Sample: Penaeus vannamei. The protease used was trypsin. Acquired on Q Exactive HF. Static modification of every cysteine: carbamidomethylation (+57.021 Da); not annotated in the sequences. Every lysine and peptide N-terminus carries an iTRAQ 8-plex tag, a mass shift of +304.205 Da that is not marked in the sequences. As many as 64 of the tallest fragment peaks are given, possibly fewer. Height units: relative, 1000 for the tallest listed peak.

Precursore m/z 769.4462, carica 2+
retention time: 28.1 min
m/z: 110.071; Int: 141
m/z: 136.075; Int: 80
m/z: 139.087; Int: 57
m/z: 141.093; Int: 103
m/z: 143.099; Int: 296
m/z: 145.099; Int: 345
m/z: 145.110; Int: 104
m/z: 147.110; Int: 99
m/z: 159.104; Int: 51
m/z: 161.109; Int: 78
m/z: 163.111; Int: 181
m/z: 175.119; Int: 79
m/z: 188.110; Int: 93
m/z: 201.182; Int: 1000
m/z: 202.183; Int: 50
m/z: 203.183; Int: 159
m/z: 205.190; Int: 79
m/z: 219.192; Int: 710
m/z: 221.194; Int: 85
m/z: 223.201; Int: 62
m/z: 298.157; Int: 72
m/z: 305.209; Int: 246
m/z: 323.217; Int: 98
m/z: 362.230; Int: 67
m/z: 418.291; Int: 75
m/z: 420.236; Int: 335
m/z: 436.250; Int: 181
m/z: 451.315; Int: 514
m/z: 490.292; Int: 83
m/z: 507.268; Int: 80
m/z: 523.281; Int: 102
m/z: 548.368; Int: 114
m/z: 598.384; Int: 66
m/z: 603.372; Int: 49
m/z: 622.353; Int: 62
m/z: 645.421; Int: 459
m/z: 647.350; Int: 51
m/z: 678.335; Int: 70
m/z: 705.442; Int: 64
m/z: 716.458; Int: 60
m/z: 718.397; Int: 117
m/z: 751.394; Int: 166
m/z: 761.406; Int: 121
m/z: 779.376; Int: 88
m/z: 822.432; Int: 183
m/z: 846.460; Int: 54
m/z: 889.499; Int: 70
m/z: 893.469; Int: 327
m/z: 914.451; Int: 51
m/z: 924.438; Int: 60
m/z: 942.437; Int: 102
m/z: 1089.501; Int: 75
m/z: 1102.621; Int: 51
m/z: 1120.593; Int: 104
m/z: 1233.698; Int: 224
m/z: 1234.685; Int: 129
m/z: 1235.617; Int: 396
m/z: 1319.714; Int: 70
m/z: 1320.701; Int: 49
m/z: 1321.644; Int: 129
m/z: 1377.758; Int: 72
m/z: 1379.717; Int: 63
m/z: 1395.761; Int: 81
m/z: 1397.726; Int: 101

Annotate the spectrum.
451.315	y1 +K
548.368	y2 +P
645.421	y3 +P
716.458	y4 +A
1102.621	y8
436.250	b1 +M
523.281	b2 +S
622.353	b3 +V
751.394	b4 +E
822.432	b5 +A
893.469	b6 +A
305.209	intact tag

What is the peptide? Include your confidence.
  MSVEAAPPK (near certain, 99%)
Probably mixed in: DSGNTYFK (2+, m/z 770.42): b2 507.268, y2 598.384, b4 678.335, b5 779.376, b6 942.437, y7 1120.593